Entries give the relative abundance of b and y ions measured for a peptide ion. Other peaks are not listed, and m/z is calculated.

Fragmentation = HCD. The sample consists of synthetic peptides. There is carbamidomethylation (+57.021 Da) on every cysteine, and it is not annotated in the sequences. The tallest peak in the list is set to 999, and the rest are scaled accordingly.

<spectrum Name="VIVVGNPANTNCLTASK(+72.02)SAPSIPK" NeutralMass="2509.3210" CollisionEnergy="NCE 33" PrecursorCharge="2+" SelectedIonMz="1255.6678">
<mz>147.113 213.160 244.166 312.228 357.250 411.297 468.318 541.334 582.361 612.372 699.404 750.451 899.520 985.504 986.552 1057.589 1158.636 1271.721</mz>
<h>78 855 999 588 48 72 81 851 97 139 240 31 153 77 259 189 252 153</h>
<annotation>"y1+" "b2+" "y2+" "b3+" "y3+" "b4+" "b5+" "y5+" "b6+" "y6+" "y7+" "b8+" "y8+" "b19++" "y9+" "y10+" "y11+" "y12+"</annotation>
</spectrum>

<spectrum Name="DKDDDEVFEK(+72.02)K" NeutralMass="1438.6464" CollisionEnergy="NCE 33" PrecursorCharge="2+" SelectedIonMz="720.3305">
<mz>147.113 244.129 347.229 359.156 474.183 476.271 547.220 589.210 623.340 662.817 718.253 722.408 817.321 851.451 964.389 966.478 1081.505 1093.432 1196.532 1293.548</mz>
<h>454 255 999 287 224 283 19 166 595 150 93 242 126 211 89 214 325 172 753 56</h>
<annotation>"y1+" "b2+" "y2+" "b3+" "b4+" "y3+" "b9++" "b5+" "y4+" "y10++" "b6+" "y5+" "b7+" "y6+" "b8+" "y7+" "y8+" "b9+" "y9+" "b10+"</annotation>
</spectrum>

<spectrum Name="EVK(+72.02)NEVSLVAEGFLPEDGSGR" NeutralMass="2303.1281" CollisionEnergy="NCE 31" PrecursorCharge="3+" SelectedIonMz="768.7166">
<mz>175.119 229.118 232.140 359.162 376.194 386.198 415.704 429.234 429.714 491.221 535.790 543.277 571.309 620.263 672.320 717.316 771.388 830.400 881.436 971.504 977.469 1034.490 1070.573 1141.610 1163.533 1234.570 1327.674 1333.638</mz>
<h>120 58 35 199 122 6 43 49 34 188 53 37 38 53 86 999 12 267 8 105 35 210 15 13 107 142 11 14</h>
<annotation>"y1+" "b2+" "y2+" "y7++" "y4+" "b6++" "y8++" "b3+" "b7++" "y5+" "b9++" "b4+" "b10++" "y6+" "b5+" "y7+" "b6+" "y8+" "y17++" "b8+" "y9+" "y10+" "b9+" "b10+" "y11+" "y12+" "b12+" "y13+"</annotation>
</spectrum>

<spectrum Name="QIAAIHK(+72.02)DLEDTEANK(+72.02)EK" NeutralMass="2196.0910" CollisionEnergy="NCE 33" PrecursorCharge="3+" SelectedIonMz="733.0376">
<mz>147.113 242.150 276.155 313.187 476.271 590.314 661.352 790.394 850.902 891.442 907.444 978.481 1006.469 1135.511 1248.595 1363.622 1563.738</mz>
<h>605 238 155 83 327 456 999 645 299 571 88 372 783 401 209 291 189</h>
<annotation>"y1+" "b2+" "y2+" "b3+" "y3+" "y4+" "y5+" "y6+" "y13++" "y7+" "y14++" "y16++" "y8+" "y9+" "y10+" "y11+" "y12+"</annotation>
</spectrum>